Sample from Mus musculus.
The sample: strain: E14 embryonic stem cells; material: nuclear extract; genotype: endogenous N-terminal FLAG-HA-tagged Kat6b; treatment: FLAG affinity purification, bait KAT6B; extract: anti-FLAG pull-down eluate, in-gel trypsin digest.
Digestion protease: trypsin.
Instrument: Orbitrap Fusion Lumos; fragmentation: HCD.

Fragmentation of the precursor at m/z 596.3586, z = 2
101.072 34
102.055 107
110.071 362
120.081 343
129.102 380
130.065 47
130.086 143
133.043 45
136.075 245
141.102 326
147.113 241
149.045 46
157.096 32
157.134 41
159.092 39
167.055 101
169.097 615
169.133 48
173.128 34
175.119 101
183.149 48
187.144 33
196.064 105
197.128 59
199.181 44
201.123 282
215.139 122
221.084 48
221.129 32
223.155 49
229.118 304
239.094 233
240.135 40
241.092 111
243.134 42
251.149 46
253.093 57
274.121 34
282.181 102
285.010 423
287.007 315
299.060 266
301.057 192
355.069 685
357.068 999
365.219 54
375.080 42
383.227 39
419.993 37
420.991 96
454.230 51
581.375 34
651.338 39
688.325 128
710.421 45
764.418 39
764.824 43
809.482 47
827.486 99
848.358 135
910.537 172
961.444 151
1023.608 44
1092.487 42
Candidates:
1) (+26)-AAITVEHLAIK [tentative, 60%]
Observed mass: 1190.703 Da
Identified fragments:
101.072 34 unknown
102.055 107 imm(E)
110.071 362 imm(H)
120.081 343 unknown
129.102 380 y1-H2O
130.065 47 unknown
130.086 143 y1-NH3
133.043 45 unknown
136.075 245 unknown
141.102 326 a2
147.113 241 y1
149.045 46 unknown
157.096 32 unknown
157.134 41 unknown
159.092 39 unknown
167.055 101 unknown
169.097 615 b2
169.133 48 unknown
173.128 34 unknown
175.119 101 unknown
183.149 48 unknown
187.144 33 unknown
196.064 105 unknown
197.128 59 unknown
199.181 44 unknown
201.123 282 unknown
215.139 122 unknown
221.084 48 unknown
221.129 32 unknown
223.155 49 unknown
229.118 304 unknown
239.094 233 unknown
240.135 40 unknown
241.092 111 unknown
243.134 42 unknown
251.149 46 unknown
253.093 57 unknown
274.121 34 unknown
282.181 102 b3
285.010 423 unknown
287.007 315 unknown
299.060 266 unknown
301.057 192 unknown
355.069 685 unknown
357.068 999 unknown
365.219 54 b4-H2O
375.080 42 unknown
383.227 39 b4
419.993 37 unknown
420.991 96 unknown
454.230 51 unknown
581.375 34 y5
651.338 39 unknown
688.325 128 unknown
710.421 45 y6
764.418 39 unknown
764.824 43 unknown
809.482 47 y7
827.486 99 unknown
848.358 135 unknown
910.537 172 y8
961.444 151 unknown
1023.608 44 y9
1092.487 42 unknown